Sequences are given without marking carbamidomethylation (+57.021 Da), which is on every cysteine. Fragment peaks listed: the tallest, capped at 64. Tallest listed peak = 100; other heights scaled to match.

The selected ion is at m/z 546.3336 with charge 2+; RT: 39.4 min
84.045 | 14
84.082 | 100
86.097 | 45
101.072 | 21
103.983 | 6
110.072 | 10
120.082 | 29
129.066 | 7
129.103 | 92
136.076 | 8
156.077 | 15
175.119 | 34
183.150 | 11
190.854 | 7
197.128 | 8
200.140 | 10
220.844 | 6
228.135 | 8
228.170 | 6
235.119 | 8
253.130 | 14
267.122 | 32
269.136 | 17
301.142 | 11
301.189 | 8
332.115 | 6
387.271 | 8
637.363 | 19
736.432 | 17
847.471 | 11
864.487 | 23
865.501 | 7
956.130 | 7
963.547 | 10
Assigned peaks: 175.119 = y1 +R; 387.271 = y3 +VI; 637.363 = y5 +SY; 736.432 = y6 +V; 864.487 = y7 +Q; 963.547 = y8 +V; 228.170 = b2 +KV; 847.471 = y7-17; 84.045 = imm. Q-17; 84.082 = imm. K-17; 86.097 = imm. L/I; 101.072 = imm. Q; 136.076 = imm. Y
Rank 1: KVQVSYVIR (confidence 99%)
Chemical formula: C50H86N14O13; Calculated mass: 1090.6499 Da; Precursor error: +2.5 ppm; Explained intensity: 50%; Bond coverage: 6 of 8; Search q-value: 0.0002; Protein: WD repeat-containing protein 48 (WDR48, Q8TAF3); Position in protein: 14-22; Organism: Homo sapiens

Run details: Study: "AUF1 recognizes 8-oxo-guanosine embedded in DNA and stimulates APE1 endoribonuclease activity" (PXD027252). The biological material was derived from Homo sapiens. The proteins underwent trypsin digestion. Spectra from Q Exactive, fragmentation method HCD.